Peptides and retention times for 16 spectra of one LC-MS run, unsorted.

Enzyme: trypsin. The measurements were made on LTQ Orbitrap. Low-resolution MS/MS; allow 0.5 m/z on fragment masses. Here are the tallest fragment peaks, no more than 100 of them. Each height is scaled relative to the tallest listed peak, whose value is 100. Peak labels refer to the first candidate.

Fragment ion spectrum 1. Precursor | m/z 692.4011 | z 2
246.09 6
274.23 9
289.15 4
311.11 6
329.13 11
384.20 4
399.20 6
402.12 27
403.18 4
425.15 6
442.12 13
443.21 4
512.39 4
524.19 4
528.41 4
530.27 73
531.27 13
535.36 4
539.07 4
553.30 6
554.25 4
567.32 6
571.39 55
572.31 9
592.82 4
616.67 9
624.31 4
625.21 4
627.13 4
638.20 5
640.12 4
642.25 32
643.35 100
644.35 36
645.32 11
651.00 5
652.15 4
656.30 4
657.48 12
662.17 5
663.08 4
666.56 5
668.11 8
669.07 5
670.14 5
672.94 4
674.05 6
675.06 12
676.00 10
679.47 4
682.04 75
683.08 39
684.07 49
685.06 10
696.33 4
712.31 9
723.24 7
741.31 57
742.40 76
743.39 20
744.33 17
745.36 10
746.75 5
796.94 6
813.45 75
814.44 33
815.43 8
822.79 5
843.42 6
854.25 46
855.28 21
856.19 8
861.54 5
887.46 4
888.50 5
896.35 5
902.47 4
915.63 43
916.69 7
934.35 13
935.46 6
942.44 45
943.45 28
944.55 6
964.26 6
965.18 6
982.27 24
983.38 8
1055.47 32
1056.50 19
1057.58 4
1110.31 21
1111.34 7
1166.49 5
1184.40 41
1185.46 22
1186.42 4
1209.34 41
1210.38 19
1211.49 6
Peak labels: y2 +VR 274.23; y3 +Q 402.12; y4 +Q 530.27; y5 +I 643.35; y6 +V 742.40; y7 +A 813.45; y8 +E 942.44; y9 +L 1055.47; y10 +E 1184.40; b3 +AKE 329.13; b4 +L 442.12; b5 +E 571.39; b6 +A 642.25; b7 +V 741.31; b8 +I 854.25; b9 +Q 982.27; b10 +Q 1110.31; b11 +V 1209.34; y3-H2O 384.20; y10-H2O 1166.49; b3-H2O 311.11; b4-NH3 425.15; b5-H2O 553.30; b6-H2O 624.31; b7-H2O 723.24; y3 iso1 403.18; b4 iso1 443.21; y4 iso1 531.27; b5 iso1 572.31; y5 iso1 644.35; y6 iso1 743.39; y7 iso1 814.44; b8 iso1 855.28; y8 iso1 943.45; b9 iso1 983.38; y9 iso1 1056.50; b10 iso1 1111.34; y10 iso1 1185.46; b11 iso1 1210.38
Top hit: AKELEAVIQQVR (confidence 0.99)
Eluted at 15.0 min

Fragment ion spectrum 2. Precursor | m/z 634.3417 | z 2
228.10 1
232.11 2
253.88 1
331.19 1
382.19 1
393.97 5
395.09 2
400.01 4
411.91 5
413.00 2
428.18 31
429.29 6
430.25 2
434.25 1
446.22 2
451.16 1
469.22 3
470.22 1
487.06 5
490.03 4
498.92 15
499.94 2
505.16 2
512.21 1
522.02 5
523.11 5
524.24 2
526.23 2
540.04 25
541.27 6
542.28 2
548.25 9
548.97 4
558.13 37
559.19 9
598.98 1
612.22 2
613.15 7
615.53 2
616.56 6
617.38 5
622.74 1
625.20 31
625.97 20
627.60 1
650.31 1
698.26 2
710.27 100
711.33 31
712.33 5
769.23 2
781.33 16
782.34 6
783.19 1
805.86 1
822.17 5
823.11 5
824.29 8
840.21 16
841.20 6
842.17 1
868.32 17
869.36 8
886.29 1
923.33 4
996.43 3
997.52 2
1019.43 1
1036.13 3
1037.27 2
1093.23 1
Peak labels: y2 +GR 232.11; y4 +PV 428.18; y6 +NA 613.15; y7 +P 710.27; y8 +A 781.33; y9 +S 868.32; y10 +Q 996.43; y10++ 498.92; y11++ +V 548.25; b4 400.01; b5 +S 487.06; b6 +A 558.13; b8 +PN 769.23; b9 +A 840.21; b5-H2O 469.22; b6-H2O 540.04; b9-H2O 822.17; parent-H2O++ 625.20; y4 iso1 429.29; b5-H2O iso1 470.22; b6 iso1 559.19; y7 iso1 711.33; y8 iso1 782.34; b9 iso1 841.20; y9 iso1 869.36; y10 iso1 997.52
Top hit: ATVQSAPNAPVGR (confidence 0.99)
Eluted at 9.2 min

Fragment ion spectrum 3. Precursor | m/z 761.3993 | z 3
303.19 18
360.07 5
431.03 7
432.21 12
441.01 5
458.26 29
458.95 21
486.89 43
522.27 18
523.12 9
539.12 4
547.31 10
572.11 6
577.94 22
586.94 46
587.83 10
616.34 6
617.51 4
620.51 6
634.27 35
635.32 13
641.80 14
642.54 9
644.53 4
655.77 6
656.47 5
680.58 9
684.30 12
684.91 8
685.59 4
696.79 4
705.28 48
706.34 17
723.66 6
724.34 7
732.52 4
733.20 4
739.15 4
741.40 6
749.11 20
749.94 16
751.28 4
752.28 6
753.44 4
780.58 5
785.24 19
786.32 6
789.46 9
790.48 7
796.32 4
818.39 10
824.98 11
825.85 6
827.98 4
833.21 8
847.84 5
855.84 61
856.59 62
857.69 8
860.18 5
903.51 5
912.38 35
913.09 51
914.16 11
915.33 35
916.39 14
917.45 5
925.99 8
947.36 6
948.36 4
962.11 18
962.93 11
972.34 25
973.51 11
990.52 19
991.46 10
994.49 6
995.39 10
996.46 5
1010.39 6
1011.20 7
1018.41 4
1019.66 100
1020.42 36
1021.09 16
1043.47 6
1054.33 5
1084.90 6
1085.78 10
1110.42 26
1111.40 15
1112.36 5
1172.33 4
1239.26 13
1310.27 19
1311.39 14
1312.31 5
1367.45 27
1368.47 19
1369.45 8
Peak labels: y2 +KR 303.19; y3 +E 432.21; y5 +SD 634.27; y6 +A 705.28; y7 +I 818.39; y8 +P 915.33; y8++ 458.26; y9 +G 972.34; y9++ 486.89; y10 +A 1043.47; y10++ 522.27; y11 +E 1172.33; y11++ 586.94; y14++ +PID 749.11; y16++ +GR 855.84; y17++ +L 912.38; y18++ +V 962.11; y18+++ 641.80; y19++ +D 1019.66; y20++ +M 1084.90; b3 +IMD 360.07; b4 +V 458.95; b5 +L 572.11; b7 +GR 785.24; b9 +PI 995.39; b10 +D 1110.42; b12++ +EA 655.77; b13 +G 1367.45; b13++ 684.30; b15++ +PI 789.46; b16++ +A 824.98; b18++ +SD 925.99; b19++ +E 990.52; b20++ +K 1054.33; b4-H2O 441.01; y4 or b10-NH3++ 547.31; y5 iso1 635.32; y6 iso1 706.34; b7 iso1 786.32; y8 iso1 916.39; y9 iso1 973.51; b9 iso1 996.46; b10 iso1 1111.40; b13 iso1 1368.47
Top hit: IMDVLGRPIDEAGPIASDEKR (confidence 0.99)
Eluted at 17.7 min

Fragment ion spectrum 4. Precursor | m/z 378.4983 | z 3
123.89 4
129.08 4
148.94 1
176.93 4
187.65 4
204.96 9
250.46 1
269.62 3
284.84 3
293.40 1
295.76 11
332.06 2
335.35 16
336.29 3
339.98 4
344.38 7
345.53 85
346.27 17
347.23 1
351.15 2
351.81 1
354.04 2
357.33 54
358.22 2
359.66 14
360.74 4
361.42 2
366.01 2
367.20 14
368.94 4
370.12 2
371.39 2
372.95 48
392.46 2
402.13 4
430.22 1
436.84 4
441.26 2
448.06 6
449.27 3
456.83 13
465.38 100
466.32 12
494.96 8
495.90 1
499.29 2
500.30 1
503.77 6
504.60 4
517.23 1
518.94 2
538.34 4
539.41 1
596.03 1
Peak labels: y4 538.34; y5++ +Y 351.15; y7++ +GN 436.84; y8++ +G 465.38; y9+++ +M(+15.99) 359.66; b2 +GM(+15.99) 204.96; y4 iso1 539.41
Top hit: GM(+15.99)GGNYPEHR (confidence 0.95)
Eluted at 4.8 min

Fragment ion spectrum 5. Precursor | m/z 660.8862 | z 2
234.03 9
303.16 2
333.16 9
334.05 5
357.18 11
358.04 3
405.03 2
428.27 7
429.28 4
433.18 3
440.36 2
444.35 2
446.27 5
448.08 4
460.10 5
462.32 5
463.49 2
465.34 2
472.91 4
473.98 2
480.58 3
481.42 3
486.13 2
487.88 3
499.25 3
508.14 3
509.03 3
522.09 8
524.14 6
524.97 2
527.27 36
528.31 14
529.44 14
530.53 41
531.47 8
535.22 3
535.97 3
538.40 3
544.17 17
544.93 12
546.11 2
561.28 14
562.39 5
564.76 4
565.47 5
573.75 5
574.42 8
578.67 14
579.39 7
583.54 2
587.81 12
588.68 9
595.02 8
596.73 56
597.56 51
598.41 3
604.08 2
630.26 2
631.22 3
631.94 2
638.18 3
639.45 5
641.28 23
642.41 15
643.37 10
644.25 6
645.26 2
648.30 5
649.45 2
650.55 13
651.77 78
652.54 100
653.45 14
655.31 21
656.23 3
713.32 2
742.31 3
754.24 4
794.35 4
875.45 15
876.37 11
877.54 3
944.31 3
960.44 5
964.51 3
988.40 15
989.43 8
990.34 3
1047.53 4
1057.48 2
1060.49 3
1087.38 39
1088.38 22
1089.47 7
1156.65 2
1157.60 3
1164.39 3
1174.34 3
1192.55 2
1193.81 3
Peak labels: y2 +SK 234.03; y3 +V 333.16; y4 +L 446.27; y7 +KGY 794.35; y9 +AV 964.51; b3 +RAE 357.18; b5 +AV 527.27; b6 +K 655.31; b8 +GY 875.45; b9 +L 988.40; b11++ +VS 587.81; y6-H2O 648.30; b11-H2O 1156.65; b11-NH3 1157.60; a5 499.25; parent-H2O++ 651.77; b3 iso1 358.04; b5 iso1 528.31; y6-H2O iso1 649.45; b6 iso1 656.23; b9 iso1 989.43
Top hit: RAEAVKGYLVSK (confidence 0.99)
Eluted at 8.7 min

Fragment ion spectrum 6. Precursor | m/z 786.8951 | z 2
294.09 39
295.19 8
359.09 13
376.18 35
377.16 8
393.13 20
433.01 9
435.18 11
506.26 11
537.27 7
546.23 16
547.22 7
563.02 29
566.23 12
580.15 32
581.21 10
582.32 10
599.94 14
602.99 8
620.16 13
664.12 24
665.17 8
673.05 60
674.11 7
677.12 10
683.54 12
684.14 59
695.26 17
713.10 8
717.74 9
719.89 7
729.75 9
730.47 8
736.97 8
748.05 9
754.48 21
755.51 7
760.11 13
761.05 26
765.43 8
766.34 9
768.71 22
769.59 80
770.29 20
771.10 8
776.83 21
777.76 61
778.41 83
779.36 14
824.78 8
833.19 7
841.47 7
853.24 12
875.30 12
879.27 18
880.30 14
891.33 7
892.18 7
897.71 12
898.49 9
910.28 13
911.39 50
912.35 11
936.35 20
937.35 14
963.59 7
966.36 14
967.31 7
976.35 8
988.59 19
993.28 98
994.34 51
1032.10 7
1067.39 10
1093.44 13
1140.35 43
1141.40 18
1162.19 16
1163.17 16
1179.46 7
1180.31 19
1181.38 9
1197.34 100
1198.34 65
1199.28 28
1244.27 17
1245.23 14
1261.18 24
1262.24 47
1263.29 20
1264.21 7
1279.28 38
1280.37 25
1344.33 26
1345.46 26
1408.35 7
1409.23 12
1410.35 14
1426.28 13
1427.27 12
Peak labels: y2 +FK 294.09; y3 +V 393.13; y4 +L 506.26; y6 +GT 664.12; y8 +TN 879.27; y9 +G 936.35; y10 +G 993.28; y11 +F 1140.35; y12 +G 1197.34; y13 +F 1344.33; y13++ 673.05; y14++ +N 729.75; b4 433.01; b5 +F 580.15; b10 966.36; b11 +T 1067.39; b12 +L 1180.31; b13 +V 1279.28; b14 +F 1426.28; y10-NH3 976.35; y12-H2O 1179.46; b5-NH3 563.02; b6-NH3 620.16; b7-NH3 677.12; b9-H2O 891.33; b9-NH3 892.18; b14-H2O 1408.35; parent-H2O++ 777.76; b5 iso1 581.21; y6 iso1 665.17; y9 iso1 937.35; b10 iso1 967.31; y10 iso1 994.34; y11 iso1 1141.40; b12 iso1 1181.38; y12 iso1 1198.34; b13 iso1 1280.37; y13 iso1 1345.46; b14 iso1 1427.27
Top hit: NNFGFGGTNGTLVFK (confidence 0.99)
Eluted at 22.2 min

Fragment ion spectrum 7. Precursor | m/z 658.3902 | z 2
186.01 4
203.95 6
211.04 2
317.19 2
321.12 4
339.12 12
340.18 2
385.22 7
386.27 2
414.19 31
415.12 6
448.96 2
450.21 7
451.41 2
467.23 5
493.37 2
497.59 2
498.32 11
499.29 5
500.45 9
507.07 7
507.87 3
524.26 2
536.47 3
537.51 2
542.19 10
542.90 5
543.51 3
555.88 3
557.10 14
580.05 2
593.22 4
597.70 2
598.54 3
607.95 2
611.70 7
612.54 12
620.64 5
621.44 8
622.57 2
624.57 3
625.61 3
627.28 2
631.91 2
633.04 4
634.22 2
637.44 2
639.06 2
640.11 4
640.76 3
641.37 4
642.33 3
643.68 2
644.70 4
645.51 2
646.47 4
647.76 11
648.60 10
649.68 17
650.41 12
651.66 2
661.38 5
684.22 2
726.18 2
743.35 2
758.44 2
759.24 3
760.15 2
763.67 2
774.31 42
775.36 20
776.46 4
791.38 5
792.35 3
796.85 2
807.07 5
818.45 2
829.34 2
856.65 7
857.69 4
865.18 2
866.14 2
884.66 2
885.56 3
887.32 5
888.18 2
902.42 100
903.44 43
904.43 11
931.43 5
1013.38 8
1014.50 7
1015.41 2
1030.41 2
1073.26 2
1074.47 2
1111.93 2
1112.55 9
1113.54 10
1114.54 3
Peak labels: y2 +QG 203.95; y4 +PI 414.19; y5 +K 542.19; y7 +YL 818.45; y8 +I 931.43; b3 +RVE 385.22; b4 +I 498.32; b5 +Y 661.38; b6 +L 774.31; b7 +K 902.42; b8++ +P 500.45; b9 +I 1112.55; y2-H2O 186.01; b3 iso1 386.27; y4 iso1 415.12; b4 iso1 499.29; b6 iso1 775.36; b7 iso1 903.44
Top hit: RVEIYLKPIQG (confidence 0.99)
Eluted at 15.7 min

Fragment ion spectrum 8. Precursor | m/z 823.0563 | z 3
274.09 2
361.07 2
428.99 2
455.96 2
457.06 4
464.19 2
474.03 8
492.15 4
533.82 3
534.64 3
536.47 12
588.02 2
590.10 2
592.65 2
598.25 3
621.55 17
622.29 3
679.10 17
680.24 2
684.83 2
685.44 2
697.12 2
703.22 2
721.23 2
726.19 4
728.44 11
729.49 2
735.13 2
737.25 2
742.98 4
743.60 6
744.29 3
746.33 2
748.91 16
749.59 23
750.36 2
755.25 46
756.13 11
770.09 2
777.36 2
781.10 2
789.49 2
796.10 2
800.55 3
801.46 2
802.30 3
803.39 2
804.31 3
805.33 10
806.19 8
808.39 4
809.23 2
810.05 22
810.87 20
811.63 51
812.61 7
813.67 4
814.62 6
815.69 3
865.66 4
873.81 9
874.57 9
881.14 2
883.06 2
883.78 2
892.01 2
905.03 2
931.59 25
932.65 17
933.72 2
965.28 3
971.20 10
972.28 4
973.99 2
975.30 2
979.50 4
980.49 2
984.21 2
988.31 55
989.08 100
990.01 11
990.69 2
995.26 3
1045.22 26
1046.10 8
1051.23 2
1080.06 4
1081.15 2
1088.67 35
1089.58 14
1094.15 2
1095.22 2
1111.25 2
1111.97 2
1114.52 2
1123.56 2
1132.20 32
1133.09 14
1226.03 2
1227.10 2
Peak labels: y4 598.25; y5 +S 685.44; y6 +D 800.55; y8++ +RD 536.47; y11++ +DGL 679.10; y12++ +V 728.44; y13++ +Y 810.05; y14++ +Q 873.81; y15++ +D 931.59; y16++ +N 988.31; y17++ +I 1045.22; y18++ +S 1088.67; y19++ +S 1132.20; y19+++ 755.25; b5 492.15; b7 +ND 721.23; b16++ 892.01; y10++ or y15+++ 621.55
Top hit: GFSSINDQYVDGLRDDSLYFR (confidence 0.99)
Eluted at 23.4 min

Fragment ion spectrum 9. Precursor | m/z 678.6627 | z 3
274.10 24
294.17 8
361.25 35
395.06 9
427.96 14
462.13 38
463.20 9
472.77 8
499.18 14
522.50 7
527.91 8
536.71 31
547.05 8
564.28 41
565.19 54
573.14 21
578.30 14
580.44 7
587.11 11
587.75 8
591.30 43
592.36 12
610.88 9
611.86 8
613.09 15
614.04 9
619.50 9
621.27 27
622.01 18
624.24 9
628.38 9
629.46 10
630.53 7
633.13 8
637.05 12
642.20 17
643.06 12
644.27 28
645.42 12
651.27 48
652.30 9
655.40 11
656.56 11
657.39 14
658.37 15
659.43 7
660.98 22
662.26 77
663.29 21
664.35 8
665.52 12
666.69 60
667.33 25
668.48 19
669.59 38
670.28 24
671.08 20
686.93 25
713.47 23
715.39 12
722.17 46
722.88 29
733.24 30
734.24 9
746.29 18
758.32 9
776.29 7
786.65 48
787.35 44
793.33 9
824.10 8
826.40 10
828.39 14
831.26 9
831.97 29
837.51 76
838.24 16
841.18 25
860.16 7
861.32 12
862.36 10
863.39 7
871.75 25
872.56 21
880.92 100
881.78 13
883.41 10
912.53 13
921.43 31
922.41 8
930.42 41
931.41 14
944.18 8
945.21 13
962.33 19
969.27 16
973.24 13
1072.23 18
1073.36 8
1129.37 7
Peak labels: y2 +VR 274.10; y3 +S 361.25; y4 +T 462.13; y5 +E 591.30; y6 +A 662.26; y7 +A 733.24; y8 +Q 861.32; y9 +T 962.33; y16++ 831.26; b8 860.16; b9 +L 973.24; b10++ +V 536.71; b12++ +TQ 651.27; b13++ +A 686.93; b14++ +A 722.17; b15++ +E 786.65; b16++ +T 837.51; b17++ +S 880.92; b18++ +V 930.42; b10-H2O++ 527.91; b18-H2O++ 921.43; y4 iso1 463.20; y5 iso1 592.36; y6 iso1 663.29; y7 iso1 734.24
Top hit: TDRGGDEELVTQAAETSVR (confidence 0.99)
Eluted at 14.8 min

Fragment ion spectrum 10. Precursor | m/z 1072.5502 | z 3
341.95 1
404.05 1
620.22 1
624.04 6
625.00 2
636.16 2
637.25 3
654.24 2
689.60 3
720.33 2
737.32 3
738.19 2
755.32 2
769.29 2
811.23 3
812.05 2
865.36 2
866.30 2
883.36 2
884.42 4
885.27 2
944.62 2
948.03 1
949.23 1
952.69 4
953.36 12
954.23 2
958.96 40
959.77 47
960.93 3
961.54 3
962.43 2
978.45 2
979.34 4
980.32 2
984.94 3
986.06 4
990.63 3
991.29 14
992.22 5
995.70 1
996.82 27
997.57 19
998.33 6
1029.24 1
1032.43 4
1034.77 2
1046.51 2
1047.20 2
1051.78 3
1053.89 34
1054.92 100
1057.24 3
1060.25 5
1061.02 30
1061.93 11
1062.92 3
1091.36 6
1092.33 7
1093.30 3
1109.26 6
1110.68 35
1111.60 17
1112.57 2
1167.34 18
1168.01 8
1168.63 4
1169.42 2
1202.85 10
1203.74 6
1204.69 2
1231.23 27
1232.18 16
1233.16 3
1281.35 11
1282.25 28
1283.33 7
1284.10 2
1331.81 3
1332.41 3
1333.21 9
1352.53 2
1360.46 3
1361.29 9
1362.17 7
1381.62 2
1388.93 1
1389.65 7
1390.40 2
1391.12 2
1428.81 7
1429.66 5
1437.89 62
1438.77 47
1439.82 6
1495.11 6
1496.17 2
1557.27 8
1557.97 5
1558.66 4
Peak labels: y15++ 884.42; y18++ +PLE 1053.89; y19++ +I 1110.68; y20++ +L 1167.34; y21++ +A 1202.85; y22++ +G 1231.23; y24++ +TT 1332.41; y27++ +PGG 1437.89; y27+++ 958.96; b10 883.36; b7-NH3 637.25; b8-H2O 737.32; b10-H2O 865.36; b11-H2O 978.45
Top hit: LNNPGGTTGALIPLEFGWMPTIEGRPGTYR (confidence 0.99)
Eluted at 28.1 min

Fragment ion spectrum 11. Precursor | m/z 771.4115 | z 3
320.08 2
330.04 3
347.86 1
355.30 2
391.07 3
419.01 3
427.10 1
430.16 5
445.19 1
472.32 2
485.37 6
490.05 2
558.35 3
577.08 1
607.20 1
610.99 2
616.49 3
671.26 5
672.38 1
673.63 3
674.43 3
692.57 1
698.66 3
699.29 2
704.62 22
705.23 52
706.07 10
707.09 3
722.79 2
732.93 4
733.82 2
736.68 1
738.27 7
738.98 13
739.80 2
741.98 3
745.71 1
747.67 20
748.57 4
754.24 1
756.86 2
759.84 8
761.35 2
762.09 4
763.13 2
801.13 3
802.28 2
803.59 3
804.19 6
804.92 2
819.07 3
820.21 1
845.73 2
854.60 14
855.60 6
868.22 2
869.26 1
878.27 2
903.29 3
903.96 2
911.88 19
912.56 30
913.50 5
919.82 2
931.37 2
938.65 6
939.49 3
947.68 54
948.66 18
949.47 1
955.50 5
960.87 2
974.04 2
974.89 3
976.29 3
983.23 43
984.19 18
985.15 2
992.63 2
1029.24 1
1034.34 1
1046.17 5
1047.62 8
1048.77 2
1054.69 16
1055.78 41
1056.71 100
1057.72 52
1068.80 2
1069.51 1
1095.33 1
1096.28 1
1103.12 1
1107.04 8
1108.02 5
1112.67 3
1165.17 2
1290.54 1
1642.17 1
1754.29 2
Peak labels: y4 430.16; y5 +K 558.35; y6 +L 671.26; y9++ +KAV 485.37; y11++ +FD 616.49; y13++ +FD 747.67; y14++ +L 804.19; y15++ +T 854.60; y16++ +D 911.88; y17++ +A 947.68; y18++ +A 983.23; y19++ +F 1056.71; y19+++ 704.62; y20++ +T 1107.04; y18-H2O++ 974.04; y19-H2O++ 1047.62; b5-H2O 472.32; b19-H2O++ 1046.17; y6 iso1 672.38
Top hit: VTFAADTLFDFDKAVLKPEGK (confidence 0.99)
Eluted at 24.0 min

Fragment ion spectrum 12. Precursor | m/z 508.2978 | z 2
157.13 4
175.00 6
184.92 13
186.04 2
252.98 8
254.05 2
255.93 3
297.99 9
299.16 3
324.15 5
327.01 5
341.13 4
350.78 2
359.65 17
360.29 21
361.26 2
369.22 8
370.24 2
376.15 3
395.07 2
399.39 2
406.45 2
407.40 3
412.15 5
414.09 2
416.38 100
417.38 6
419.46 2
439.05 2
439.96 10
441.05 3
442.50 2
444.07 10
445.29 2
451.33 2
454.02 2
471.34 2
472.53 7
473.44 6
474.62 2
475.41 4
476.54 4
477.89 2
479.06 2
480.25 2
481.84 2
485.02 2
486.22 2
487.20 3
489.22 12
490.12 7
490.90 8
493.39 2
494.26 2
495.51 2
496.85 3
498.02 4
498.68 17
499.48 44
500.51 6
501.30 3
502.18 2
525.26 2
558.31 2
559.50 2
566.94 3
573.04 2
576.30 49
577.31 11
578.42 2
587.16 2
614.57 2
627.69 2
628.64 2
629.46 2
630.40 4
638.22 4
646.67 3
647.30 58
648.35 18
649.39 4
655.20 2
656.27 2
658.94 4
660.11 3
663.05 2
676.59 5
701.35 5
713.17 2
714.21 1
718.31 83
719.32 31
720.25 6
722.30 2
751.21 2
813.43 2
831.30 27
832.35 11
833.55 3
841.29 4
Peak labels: y1 +R 175.00; y3 +GK 360.29; y4 +E 489.22; y5 +S 576.30; y6 +A 647.30; y7 +A 718.31; y7++ 359.65; y8 +I 831.30; y8++ 416.38; b2 +AL 184.92; b3 +I 297.99; b4 +A 369.22; b7 +ASE 656.27; b9 +GK 841.29; y5-H2O 558.31; b7-H2O 638.22; a4 341.13; parent-H2O++ 499.48; y3 iso1 361.26; b4 iso1 370.24; y5 iso1 577.31; y6 iso1 648.35; y7 iso1 719.32; y8 iso1 832.35
Top hit: ALIAASEGKR (confidence 0.99)
Eluted at 7.5 min

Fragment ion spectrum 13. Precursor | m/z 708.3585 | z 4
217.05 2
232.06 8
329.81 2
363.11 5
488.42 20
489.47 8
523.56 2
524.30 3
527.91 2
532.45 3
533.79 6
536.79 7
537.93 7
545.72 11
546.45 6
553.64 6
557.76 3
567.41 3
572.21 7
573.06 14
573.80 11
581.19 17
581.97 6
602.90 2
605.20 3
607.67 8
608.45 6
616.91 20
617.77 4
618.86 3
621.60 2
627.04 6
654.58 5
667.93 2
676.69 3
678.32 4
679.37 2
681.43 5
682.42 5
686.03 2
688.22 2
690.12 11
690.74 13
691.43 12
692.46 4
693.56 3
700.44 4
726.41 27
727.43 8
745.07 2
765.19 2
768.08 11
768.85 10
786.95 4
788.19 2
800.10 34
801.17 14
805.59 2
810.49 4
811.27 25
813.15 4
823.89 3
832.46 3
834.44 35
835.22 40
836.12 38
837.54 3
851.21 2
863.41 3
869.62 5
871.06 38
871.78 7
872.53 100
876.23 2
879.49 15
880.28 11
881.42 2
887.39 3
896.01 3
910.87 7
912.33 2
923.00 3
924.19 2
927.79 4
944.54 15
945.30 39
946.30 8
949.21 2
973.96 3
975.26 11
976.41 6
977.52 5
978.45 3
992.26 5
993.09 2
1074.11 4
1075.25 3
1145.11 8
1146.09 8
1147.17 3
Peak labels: y7 832.46; y14++ 800.10; y15++ +A 835.22; y16++ +A 871.06; y20+++ 768.08; y22+++ +AQ 834.44; y23+++ +L 872.53; b2 +TD 217.05; b9++ 545.72; b11++ +AA 616.91; y16+++ or b10++ 581.19; b12++ or y12++ 690.74
Top hit: TDLAQYRELAAFAQFASDLDEATRK (confidence 0.99)
Eluted at 27.7 min

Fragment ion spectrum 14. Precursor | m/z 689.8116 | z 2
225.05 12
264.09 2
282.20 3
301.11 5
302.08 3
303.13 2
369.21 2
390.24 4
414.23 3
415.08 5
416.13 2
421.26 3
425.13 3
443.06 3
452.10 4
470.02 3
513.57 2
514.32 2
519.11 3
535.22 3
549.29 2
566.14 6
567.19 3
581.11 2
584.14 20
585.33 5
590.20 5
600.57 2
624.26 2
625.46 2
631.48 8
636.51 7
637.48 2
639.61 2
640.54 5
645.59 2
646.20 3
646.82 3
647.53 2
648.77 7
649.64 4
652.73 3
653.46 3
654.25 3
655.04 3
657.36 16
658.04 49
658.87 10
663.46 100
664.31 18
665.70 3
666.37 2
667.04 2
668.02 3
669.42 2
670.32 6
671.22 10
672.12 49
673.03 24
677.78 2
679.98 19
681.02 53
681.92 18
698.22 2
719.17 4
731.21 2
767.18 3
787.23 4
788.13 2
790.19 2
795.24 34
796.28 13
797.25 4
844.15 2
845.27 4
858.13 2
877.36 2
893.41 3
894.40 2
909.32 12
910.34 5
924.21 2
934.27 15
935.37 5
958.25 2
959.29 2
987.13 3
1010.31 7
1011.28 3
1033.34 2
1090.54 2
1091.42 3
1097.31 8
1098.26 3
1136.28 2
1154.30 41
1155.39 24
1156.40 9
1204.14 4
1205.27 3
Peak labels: y4 535.22; y5 +Y 698.22; y6 +P 795.24; y7 +N 909.32; y8 +T 1010.31; y9 +S 1097.31; y10 +G 1154.30; y11++ +H 646.20; b2 +SH 225.05; b5 +GST 470.02; b6 +N 584.14; b9 +PYN 958.25; b5-H2O 452.10; b6-H2O 566.14; parent-H2O++ 681.02; b6 iso1 585.33; y6 iso1 796.28; y7 iso1 910.34; y8 iso1 1011.28; y9 iso1 1098.26; y10 iso1 1155.39
Top hit: SHGSTNPYNM(+15.99)VR (confidence 0.99)
Eluted at 6.9 min

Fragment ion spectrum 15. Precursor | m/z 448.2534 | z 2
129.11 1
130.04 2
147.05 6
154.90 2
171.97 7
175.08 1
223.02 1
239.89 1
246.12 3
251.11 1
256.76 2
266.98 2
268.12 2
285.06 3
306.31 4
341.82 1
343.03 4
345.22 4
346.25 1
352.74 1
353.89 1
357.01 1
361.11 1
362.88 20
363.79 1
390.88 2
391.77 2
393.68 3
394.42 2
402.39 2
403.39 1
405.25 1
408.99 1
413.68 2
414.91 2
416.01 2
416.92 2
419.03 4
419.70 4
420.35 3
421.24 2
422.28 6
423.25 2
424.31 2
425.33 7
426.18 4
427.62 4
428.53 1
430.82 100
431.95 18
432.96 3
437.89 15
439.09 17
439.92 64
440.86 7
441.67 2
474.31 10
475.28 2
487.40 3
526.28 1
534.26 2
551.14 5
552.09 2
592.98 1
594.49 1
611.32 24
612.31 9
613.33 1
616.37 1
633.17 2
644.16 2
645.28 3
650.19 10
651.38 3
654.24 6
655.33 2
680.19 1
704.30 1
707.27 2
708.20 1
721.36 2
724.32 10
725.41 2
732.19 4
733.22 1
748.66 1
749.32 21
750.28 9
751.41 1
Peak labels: y1 +K 147.05; y2 +V 246.12; y3 +V 345.22; y4 +E 474.31; y5 +H 611.32; y6 +L 724.32; y6++ 362.88; y7++ +N 419.70; b2 +GN 171.97; b3 +L 285.06; b4 +H 422.28; b5 +E 551.14; b6 +V 650.19; b7 +V 749.32; b2-NH3 154.90; b3-NH3 268.12; a7 721.36; parent-H2O++ 439.09; y4 iso1 475.28; b5 iso1 552.09; y5 iso1 612.31; b6 iso1 651.38; y6 iso1 725.41; b7 iso1 750.28
Top hit: GNLHEVVK (confidence 0.99)
Eluted at 6.6 min

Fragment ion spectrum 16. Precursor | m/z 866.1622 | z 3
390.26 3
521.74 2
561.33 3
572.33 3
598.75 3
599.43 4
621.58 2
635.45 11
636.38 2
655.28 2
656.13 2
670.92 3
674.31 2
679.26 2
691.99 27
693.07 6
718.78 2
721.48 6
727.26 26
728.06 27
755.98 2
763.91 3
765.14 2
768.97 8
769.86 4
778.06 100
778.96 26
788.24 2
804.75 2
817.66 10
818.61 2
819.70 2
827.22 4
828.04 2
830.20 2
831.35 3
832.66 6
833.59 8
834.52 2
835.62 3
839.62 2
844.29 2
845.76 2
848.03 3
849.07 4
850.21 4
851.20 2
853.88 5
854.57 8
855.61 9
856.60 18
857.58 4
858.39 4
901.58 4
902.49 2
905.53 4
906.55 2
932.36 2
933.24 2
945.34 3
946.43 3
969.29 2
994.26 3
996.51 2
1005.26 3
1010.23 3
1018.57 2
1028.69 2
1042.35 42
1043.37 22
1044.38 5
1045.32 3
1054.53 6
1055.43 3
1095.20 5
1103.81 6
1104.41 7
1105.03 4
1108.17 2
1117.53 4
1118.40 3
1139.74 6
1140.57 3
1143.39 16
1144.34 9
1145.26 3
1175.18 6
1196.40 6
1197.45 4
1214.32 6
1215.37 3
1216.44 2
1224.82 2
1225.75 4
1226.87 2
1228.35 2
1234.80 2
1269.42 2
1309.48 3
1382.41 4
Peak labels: y9 858.39; y11 +PS 1042.35; y12 +T 1143.39; b12++ 635.45; b13++ +I 691.99; b14++ +A 727.26; b15++ +T 778.06; y11 iso1 1043.37; y12 iso1 1144.34
Top hit: KFIGDKPDAIIAIATPSAQAVVAATK (confidence 0.99)
Eluted at 21.8 min